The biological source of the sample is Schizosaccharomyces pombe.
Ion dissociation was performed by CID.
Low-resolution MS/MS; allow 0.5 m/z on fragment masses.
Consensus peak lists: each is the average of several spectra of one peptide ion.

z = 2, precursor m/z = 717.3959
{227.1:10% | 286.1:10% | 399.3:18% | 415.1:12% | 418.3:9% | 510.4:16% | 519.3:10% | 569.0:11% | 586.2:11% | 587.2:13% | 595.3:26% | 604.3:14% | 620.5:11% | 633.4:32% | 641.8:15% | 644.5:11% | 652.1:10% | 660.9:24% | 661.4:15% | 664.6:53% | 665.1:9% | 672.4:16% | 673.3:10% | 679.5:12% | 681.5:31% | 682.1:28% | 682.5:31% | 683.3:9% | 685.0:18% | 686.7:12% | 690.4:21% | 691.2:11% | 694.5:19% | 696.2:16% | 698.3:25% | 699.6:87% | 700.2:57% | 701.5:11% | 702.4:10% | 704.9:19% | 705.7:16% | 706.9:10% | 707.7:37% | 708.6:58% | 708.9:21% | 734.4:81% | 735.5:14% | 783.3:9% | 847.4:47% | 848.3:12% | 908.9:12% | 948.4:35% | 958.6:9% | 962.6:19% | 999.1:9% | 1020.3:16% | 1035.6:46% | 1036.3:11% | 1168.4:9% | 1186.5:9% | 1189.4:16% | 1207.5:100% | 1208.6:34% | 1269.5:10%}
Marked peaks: b2 at 227.1, b4 at 399.3, y4 at 418.3, y5 at 519.3, b6 at 587.2, y12²⁺ at 604.3, y6 at 633.4, y13²⁺ at 660.9, b7 at 700.2, parent-H2O²⁺ at 708.6, y7 at 734.4, y7 iso1 at 735.5, b8-H2O at 783.3, y8 at 847.4, y8 iso1 at 848.3, y9 at 948.4, y10 at 1035.6, b12 at 1186.5, y12 at 1207.5, y12 iso1 at 1208.6, b13-H2O at 1269.5
Top hit: ILGDSTLTNTGLTK 99%
Modifications: none | Molecular formula: C61H108N16O23 | Calculated monoisotopic mass: 1432.7773 Da | Backbone bonds with an ion: 10 of 13 | Residues whose order the peaks leave open: G3-D4, G11-L12, T13-K14